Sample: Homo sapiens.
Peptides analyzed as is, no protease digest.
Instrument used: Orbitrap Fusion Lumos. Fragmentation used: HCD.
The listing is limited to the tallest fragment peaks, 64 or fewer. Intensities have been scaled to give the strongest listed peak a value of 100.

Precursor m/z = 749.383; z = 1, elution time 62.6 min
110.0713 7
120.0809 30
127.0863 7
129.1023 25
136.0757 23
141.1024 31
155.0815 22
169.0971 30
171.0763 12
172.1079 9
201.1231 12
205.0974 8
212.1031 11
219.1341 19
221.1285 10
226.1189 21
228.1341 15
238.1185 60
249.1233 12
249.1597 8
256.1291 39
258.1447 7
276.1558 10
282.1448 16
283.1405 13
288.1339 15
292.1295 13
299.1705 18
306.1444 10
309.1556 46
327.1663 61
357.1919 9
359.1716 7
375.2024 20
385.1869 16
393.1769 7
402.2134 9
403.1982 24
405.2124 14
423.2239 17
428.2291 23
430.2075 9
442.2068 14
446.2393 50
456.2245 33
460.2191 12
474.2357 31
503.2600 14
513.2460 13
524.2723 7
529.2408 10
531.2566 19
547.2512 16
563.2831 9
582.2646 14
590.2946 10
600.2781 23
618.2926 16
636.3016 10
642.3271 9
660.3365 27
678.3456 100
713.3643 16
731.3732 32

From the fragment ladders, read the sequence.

The precursor, m/z 749.383 with charge state 1+, has neutral mass 748.376 Da.

We read the y series from the C-terminus, starting from water plus a proton (19.018):
y2 219.1341: +200.1163 = a gap that fits L/I + S, or T + V (order open)
y3 276.1558: +57.0217 = G
y4 423.2239: +147.0681 = F
y5 524.2723: +101.0484 = T
y7 678.3456: +154.0733 = a gap that fits G + P (order open)
From the last y ion to the whole peptide (MH+): 71.04 = A

b series | from N-terminus | start H+ (1.007):
b2 169.0971: +168.0898 = a gap that fits A + P (order open)
b3 226.1189: +57.0218 = G
b4 327.1663: +101.0474 = T
b5 474.2357: +147.0694 = F
b6 531.2566: +57.0209 = G
b7 618.2926: +87.0360 = S
MH+ minus water minus the last b ion: 113.08 = L/I

b 169.0971 plus y 678.3456 differs from the neutral mass plus two protons by 97.05 = P

matched_peptide = APGTFGSL; calculated_mass = 748.376 Da. The steps do not tell L from I, so the letters chosen there are not shown by the ladders.

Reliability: secure
Annotated peaks:
678.3456	y7
327.1663	b4
238.1185	internal PGT-H2O
446.2393	a5
309.1556	b4-H2O
256.1291	internal PGT
456.2245	b5-H2O
731.3732	precursor-H2O
141.1024	a2
474.2357	b5
169.0971	b2
120.0809	imm. F
660.3365	y7-H2O
403.1982	internal PGTF
600.2781	b7-H2O
155.0815	internal PG
226.1189	b3
219.1341	y2
531.2566	b6
299.1705	a4
423.2239	y4
547.2512	internal PGTFGS
618.2926	b7
288.1339	internal GTF-H2O
503.2600	a6
405.2124	y4-H2O
513.2460	b6-H2O
292.1295	internal FGS
460.2191	internal PGTFG
201.1231	y2-H2O
249.1233	internal TF
221.1285	internal TF-CO
276.1558	y3
306.1444	internal GTF
590.2946	a7
563.2831	y6-H2O
205.0974	internal FG
127.0863	internal PG-CO
393.1769	internal TFGS
258.1447	y3-H2O
524.2723	y5